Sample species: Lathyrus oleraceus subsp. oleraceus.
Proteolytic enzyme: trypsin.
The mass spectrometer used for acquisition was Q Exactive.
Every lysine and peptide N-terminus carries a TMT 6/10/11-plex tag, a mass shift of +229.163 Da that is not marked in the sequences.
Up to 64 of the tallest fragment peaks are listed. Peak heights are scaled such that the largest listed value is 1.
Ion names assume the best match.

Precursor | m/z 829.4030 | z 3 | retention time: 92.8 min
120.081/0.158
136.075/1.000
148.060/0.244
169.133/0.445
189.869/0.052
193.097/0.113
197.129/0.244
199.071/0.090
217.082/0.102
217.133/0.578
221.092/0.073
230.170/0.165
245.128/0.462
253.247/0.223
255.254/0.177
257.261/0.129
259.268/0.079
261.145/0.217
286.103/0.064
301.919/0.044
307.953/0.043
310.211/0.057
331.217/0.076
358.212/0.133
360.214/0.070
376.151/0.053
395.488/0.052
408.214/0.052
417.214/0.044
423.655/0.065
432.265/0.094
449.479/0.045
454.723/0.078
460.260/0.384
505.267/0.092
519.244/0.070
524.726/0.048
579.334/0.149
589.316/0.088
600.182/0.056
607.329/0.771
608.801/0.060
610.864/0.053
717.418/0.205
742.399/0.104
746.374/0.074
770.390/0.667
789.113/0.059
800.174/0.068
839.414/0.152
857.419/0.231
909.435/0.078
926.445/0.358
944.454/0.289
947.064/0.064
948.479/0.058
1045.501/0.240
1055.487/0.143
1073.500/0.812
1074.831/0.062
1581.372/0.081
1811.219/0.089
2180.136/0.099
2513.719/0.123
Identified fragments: immonium F = 120.081 | immonium Y = 136.075 | y1 = 148.060 | int PV-CO = 169.133 | int GY-CO = 193.097 | int PV = 197.129 | int SE-H2O = 199.071 | int SE = 217.082 | int PF-CO = 217.133 | int GY = 221.092 | tag ion = 230.170 | int PF = 245.128 | y2 = 261.145 | int PVI = 310.211 | a1 = 331.217 | int PFL = 358.212 | int DYP = 376.151 | y3 = 408.214 | a2 = 432.265 | b2 = 460.260 | y4 = 505.267 | a3 = 579.334 | b3-H2O = 589.316 | b3 = 607.329 | a4 = 742.399 | b4 = 770.390 | b5-H2O = 839.414 | b5 = 857.419 | b6-H2O = 926.445 | b6 = 944.454 | a7 = 1045.501 | b7-H2O = 1055.487 | b7 = 1073.500
Candidate: ETFYSSEPVIGYTDYPFLE
Reliability: 0.99
Modified residues: only the fixed ones
Formula: C115[13C]4H165N20[15N]O37
Error: +3.7 ppm
Explained intensity: 78%
Protein: 12-oxophytodienoate reductase 11 (PsOPR4, Q76FR8)